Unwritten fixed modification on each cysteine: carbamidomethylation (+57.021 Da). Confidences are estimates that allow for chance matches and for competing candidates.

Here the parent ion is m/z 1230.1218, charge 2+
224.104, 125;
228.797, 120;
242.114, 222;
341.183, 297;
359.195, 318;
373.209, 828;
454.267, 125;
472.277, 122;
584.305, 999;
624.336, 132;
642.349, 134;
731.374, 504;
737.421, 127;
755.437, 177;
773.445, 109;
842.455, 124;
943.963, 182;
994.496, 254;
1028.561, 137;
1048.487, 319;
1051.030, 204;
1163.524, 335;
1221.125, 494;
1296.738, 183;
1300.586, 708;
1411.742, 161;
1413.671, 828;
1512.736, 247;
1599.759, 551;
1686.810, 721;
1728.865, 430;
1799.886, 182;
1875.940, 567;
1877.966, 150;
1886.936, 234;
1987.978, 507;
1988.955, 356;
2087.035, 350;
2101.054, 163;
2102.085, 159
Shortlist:
1. GTTVITSLSSVLHDSTEFPNPEK: 99%
PTMs: none | Precursor error: +2.6 ppm | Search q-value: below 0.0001 | Protein match: Cytochrome P450 2C37 (Cyp2c37, P56654) | Observed mass: 2458.229 Da | Order taken from the database: G1-V4, S15-E17, P19-N20, P21-K23
Identified fragments: 242.114 [b3-H2O]; 341.183 [b4-H2O]; 359.195 [b4]; 373.209 [y3]; 454.267 [b5-H2O]; 472.277 [b5]; 584.305 [y5]; 642.349 [b7-H2O]; 731.374 [y6]; 755.437 [b8-H2O]; 773.445 [b8]; 842.455 [b9-H2O]; 943.963 [y17 2+]; 994.496 [y18 2+]; 1028.561 [b11-H2O]; 1048.487 [y9]; 1051.030 [y19 2+]; 1163.524 [y10]; 1221.125 [precursor-H2O 2+]; 1296.738 [b13]; 1300.586 [y11]; 1411.742 [b14]; 1413.671 [y12]; 1512.736 [y13]; 1599.759 [y14]; 1686.810 [y15]; 1728.865 [b17]; 1799.886 [y16]; 1875.940 [b18]; 1886.936 [y17]; 1987.978 [y18]; 2087.035 [b20]; 2101.054 [y19]

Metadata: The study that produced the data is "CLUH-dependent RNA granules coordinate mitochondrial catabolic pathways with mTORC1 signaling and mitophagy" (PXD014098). Derived from Mus musculus. Sample conditions: material: primary hepatocytes; genotype: liver-specific Cluh knockout. The proteins had been digested by trypsin. Fragment spectra were generated by HCD and measured on Q Exactive.